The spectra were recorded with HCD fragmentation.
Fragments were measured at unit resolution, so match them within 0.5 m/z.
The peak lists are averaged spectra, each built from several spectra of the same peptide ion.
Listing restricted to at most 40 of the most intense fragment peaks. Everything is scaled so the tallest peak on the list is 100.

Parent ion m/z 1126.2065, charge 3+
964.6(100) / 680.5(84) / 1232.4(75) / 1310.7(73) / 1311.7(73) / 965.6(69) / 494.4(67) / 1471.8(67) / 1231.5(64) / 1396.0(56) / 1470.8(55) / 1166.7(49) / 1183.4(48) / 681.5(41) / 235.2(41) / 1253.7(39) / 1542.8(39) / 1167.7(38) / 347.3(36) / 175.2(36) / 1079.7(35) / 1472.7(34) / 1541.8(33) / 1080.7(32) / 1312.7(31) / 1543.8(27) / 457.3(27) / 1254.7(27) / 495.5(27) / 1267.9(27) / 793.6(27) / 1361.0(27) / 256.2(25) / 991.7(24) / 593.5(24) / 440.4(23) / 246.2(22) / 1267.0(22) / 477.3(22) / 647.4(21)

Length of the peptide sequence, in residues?
Number of residues: 32.

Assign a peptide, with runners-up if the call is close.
{"SSVNSIAWAPHELGLC[+57.0215]LAC[+57.0215]GSSDGNISVFTAR": "99%"}

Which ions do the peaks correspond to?
175.2 [b2 or y1]; 246.2 [y2]; 256.2 [b3-H2O]; 347.3 [y3]; 457.3 [b5-H2O]; 477.3 [y4-NH3]; 494.4 [y4]; 495.5 [y4 13C]; 593.5 [y5]; 680.5 [y6]; 681.5 [y6 13C]; 793.6 [y7]; 964.6 [y9]; 965.6 [y9 13C]; 1079.7 [y10]; 1166.7 [y11]; 1167.7 [y11 13C]; 1231.5 [y23++]; 1253.7 [y12]; 1254.7 [y12 13C]; 1267.0 [y24++]; 1310.7 [y13]; 1311.7 [y13 13C]; 1470.8 [y14]; 1541.8 [y15]; 1542.8 [y15 13C]

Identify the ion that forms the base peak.
m/z: 964.6 | Ion: y9 | Description: the last 9 residues (GNISVFTAR), charge 1+